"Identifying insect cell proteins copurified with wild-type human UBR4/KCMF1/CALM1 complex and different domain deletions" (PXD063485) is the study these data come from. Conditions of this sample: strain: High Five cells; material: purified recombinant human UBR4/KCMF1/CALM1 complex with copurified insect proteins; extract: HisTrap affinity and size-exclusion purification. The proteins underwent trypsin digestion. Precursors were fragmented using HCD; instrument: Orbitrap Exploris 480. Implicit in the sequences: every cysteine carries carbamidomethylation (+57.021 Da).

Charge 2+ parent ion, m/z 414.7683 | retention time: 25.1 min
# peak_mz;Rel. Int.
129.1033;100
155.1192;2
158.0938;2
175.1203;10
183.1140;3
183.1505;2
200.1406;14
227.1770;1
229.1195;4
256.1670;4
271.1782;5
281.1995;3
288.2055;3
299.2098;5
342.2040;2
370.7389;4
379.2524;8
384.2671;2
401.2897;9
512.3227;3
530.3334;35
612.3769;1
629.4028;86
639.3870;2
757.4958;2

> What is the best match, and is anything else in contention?
AKVEILR
Estimated confidence: near certain, 99%

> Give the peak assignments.
175.1203 = y1+ | 288.2055 = y2+ | 401.2897 = y3+ | 530.3334 = y4+ | 629.4028 = y5+ | 757.4958 = y6+ | 379.2524 = y6++ | 200.1406 = b2+ | 299.2098 = b3+ | 158.0938 = y1-NH3+ | 271.1782 = y2-NH3+ | 384.2671 = y3-NH3+ | 512.3227 = y4-H2O+ | 612.3769 = y5-NH3+ | 370.7389 = y6-NH3++ | 183.1140 = b2-NH3+ | 281.1995 = b3-H2O+ | 227.1770 = int. IL | 229.1195 = int. VE | 342.2040 = int. VEI

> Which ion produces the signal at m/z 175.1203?
Ion: y1+. m/z: 175.1203. Corresponds to the last residue (R), charge 1+.

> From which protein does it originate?
Unconventional myosin-Va isoform X1 (LOC113499869, A0A7E5W6V9), residues 964 to 970.

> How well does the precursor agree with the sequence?
The error is -1.0 ppm, given a calculated m/z of 414.7687.

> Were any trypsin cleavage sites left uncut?
1 left uncut: after K2.